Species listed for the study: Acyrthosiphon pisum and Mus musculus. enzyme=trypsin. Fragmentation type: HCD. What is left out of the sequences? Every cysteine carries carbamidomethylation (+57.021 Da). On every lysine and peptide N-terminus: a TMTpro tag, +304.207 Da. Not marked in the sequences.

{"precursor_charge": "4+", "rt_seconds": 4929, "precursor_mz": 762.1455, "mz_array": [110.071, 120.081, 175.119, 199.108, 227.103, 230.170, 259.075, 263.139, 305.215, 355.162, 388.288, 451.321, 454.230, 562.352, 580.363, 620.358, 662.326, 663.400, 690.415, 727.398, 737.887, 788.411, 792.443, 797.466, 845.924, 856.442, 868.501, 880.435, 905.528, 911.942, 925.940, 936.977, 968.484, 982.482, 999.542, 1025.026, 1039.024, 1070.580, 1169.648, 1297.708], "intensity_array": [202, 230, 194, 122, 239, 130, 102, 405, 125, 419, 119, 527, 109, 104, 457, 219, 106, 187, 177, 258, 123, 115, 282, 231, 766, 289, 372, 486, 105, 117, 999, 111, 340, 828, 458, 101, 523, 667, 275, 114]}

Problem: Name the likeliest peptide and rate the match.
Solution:
- SLDINCPRDVTDCLLIEM(ox)EK (99%)

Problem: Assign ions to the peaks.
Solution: y1 451.321 | y2 580.363 | y3 727.398 | y4 856.442 | b3 620.358 | b10++ 737.887 | b11++ 788.411 | b12++ 845.924 | b13++ 925.940 | b14++ 982.482 | b15++ 1039.024 | y2-H2O 562.352 | y3-CH4SO 663.400 | y4-CH4SO 792.443 | y5-CH4SO 905.528 | intact tag 305.215

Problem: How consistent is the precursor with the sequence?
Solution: Calculated m/z 762.1442 implies an error of +1.7 ppm.

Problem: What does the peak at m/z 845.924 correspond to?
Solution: m/z 845.924 is b12++: the first 12 residues (SLDINCPRDVTD), charge 2+.